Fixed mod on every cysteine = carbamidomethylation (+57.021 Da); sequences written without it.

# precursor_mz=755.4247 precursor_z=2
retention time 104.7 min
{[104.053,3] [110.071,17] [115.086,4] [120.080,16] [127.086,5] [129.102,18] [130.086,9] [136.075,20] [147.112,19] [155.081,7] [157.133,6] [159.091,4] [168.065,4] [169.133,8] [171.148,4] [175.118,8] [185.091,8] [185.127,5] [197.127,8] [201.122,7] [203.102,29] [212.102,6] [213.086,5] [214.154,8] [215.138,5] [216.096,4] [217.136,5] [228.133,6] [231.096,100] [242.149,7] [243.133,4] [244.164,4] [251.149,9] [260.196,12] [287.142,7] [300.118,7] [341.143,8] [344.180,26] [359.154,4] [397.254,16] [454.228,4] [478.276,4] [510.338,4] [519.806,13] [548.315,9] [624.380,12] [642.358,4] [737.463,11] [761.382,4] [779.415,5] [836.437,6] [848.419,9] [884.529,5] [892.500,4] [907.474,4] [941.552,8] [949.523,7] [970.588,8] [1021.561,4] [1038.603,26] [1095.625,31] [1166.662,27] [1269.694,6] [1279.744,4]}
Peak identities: 231.10 (b2) | 1095.63 (y10) | 203.10 (a2) | 1166.66 (y11) | 1038.60 (y9) | 344.18 (b3) | 147.11 (y1) | 129.10 (y1-H2O) | 110.07 (imm(H)) | 120.08 (imm(F)) | 397.25 (y3) | 519.81 (y9++) | 624.38 (y5) | 260.20 (y2) | 737.46 (y6) | 548.32 (y10++) | 130.09 (y1-NH3) | 251.15 (int. IH) | 941.55 (y8) | 155.08 (int. GP) | 242.15 (int. IAG) | 212.10 (int. GPG) | 157.13 (int. IA-CO) | 228.13 (int. IN) | 213.09 (b2-H2O) | 185.13 (int. IA) | 215.14 (int. EI-CO) | 884.53 (y7) | 127.09 (int. GP-CO) | 1279.74 (y12) | 510.34 (y4) | 642.36 (int. PGFINI) | 454.23 (b5-H2O) | 243.13 (int. EI) | 478.28 (int. INIH)
Match: TEIAGPGFINIHLK 99%
Chemical formula: C70H112N18O19 | Theoretical neutral mass: 1508.8351 Da | Mass error: -0.2 ppm | Matched intensity: 73% | Cleavages seen: 12 of 13 | From protein: Arginine--tRNA ligase, cytoplasmic (RARS1, A0A671U902)

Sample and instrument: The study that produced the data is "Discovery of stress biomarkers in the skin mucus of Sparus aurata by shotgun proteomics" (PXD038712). The origin of the sample is Sparus aurata. Experimental condition: material: skin mucus; treatment: hypoxia. Proteolytic enzyme: trypsin. Tandem mass spectra were obtained on Q Exactive.